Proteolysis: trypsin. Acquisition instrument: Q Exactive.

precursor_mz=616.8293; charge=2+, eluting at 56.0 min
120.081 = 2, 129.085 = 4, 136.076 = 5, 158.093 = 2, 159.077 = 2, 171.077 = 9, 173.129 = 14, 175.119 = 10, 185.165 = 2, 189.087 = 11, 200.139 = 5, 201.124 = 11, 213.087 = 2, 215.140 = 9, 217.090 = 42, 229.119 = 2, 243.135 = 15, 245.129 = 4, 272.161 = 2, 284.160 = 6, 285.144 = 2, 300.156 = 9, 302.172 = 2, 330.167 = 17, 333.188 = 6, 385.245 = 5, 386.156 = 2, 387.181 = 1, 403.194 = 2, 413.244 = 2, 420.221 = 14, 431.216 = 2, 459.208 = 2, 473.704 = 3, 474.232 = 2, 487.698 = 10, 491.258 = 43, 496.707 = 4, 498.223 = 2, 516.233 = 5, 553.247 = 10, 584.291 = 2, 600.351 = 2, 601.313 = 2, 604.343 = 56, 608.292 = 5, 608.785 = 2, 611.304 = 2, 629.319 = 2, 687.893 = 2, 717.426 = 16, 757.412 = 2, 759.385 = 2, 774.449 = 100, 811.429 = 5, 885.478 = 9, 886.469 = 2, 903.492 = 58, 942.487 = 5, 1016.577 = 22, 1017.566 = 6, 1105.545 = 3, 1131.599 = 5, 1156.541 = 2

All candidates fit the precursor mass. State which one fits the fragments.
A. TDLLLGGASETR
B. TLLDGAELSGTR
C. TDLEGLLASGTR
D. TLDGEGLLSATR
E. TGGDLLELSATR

Candidate C.

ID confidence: near certain, 99%
Labelled peaks: 774.449 y8; 903.492 y9; 604.343 y6; 491.258 y5; 1016.577 y10; 330.167 b3; 717.426 y7; 243.135 internal LE; 420.221 y4; 189.087 a2; 201.124 internal DL-CO; 175.119 y1; 885.478 y9-H2O; 215.140 internal LE-CO; 300.156 internal LEG; 333.188 y3; 516.233 b5; 385.245 internal LLAS; 1131.599 y11; 272.161 internal LAS; 158.093 y1-NH3; 611.304 b6-H2O; 459.208 b4; 431.216 a4; 302.172 a3; 886.469 y9-NH3; 474.232 y5-NH3; 498.223 b5-H2O; 229.119 internal DL; 629.319 b6; 403.194 y4-NH3; 159.077 internal AS